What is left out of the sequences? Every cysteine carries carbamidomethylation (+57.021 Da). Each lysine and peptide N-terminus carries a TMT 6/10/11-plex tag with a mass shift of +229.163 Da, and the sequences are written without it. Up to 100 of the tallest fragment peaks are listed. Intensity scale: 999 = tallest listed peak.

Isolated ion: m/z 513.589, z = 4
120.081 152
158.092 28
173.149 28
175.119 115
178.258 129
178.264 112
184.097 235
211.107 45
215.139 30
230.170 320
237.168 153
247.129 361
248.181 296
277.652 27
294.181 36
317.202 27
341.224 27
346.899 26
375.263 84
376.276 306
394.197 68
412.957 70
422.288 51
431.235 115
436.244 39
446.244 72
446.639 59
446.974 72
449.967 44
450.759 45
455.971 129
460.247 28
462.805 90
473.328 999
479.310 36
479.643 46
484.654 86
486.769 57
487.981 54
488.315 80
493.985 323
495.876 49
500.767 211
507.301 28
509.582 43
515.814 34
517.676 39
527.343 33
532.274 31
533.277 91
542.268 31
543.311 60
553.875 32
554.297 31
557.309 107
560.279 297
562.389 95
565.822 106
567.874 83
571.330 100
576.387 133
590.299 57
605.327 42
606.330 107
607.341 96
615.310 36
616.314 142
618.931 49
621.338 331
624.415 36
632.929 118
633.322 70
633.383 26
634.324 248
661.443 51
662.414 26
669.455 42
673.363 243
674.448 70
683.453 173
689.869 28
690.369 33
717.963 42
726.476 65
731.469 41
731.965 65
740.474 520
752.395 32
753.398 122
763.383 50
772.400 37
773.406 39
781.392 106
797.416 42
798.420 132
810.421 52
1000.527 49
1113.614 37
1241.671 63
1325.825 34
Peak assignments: 376.28: y_1; 473.33: y_2; 237.17: y_2^2; 346.90: b_5^3; 576.39: b_6^2; 632.93: b_7^2; 422.29: b_7^3; 683.45: b_8^2; 455.97: b_8^3; 740.47: b_9^2; 493.99: b_9^3; 462.81: b_4-17^2; 567.87: b_6-17^2; 624.42: b_7-17^2; 674.45: b_8-18^2; 731.47: b_9-18^2; 731.97: b_9-17^2; 230.17: intact tag
Interpretation: TRPKPIITNVPK [95%]
Theoretical neutral mass: 2050.3235 Da
Matched intensity: 35%
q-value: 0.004
From protein: Chromosome transmission fidelity protein 8 homolog (Chtf8, G3HKU5)
Protein positions: 108-119
Organism: Cricetulus griseus

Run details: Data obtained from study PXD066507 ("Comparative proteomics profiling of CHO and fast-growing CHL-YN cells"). The sample was taken from Cricetulus griseus. Recorded for this sample: tmt channels: CHO-K1-IgG cells, CHL-YN-IgG cells, lung tissue (triplicates); fraction: 23. Peptides were produced with trypsin as the protease. The spectra come from Orbitrap Fusion Lumos, and fragmentation was by HCD.